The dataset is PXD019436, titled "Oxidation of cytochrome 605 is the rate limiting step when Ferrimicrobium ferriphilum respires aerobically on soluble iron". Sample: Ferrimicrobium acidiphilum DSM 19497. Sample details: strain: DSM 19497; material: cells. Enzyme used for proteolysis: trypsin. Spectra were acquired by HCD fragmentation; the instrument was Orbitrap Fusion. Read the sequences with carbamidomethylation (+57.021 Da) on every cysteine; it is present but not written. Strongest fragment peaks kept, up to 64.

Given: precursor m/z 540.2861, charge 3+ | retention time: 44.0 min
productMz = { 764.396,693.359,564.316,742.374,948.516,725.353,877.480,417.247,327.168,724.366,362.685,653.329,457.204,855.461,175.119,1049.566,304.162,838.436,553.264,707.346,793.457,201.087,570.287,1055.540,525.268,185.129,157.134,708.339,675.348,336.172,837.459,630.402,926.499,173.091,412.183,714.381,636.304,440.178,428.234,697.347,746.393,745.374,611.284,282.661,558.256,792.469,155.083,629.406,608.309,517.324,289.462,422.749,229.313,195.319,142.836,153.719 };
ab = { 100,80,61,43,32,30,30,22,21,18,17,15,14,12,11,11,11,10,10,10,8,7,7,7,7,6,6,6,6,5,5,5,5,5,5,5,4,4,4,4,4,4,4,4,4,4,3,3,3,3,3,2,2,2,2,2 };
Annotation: int TA-H2O at 155.083; int AL-CO at 157.134; int TA at 173.091; y1 at 175.119; int AL at 185.129; int AE at 201.087; y4²⁺ at 282.661; y2 at 304.162; y3 at 417.247; b5-NH3 at 440.178; b5 at 457.204; b6-NH3 at 553.264; y4 at 564.316; b6 at 570.287; b7-H2O at 653.329; y5-H2O at 675.348; y5 at 693.359; a8 at 714.381; b8-H2O at 724.366; b8-NH3 at 725.353; b8 at 742.374; y6 at 764.396; b9-NH3 at 838.436; b9 at 855.461; y7 at 877.480; b10 at 926.499; y8 at 948.516; y9 at 1049.566; b11 at 1055.540
Potential peptides:
1. LGGDNLTALAEFIER: 0.99
Monoisotopic mass: 1617.8362 Da; Error: +0.1 ppm; Share of listed intensity explained: 80%; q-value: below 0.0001; Protein's organism: Ferrimicrobium acidiphilum; Residues whose order the peaks leave open: L1-N5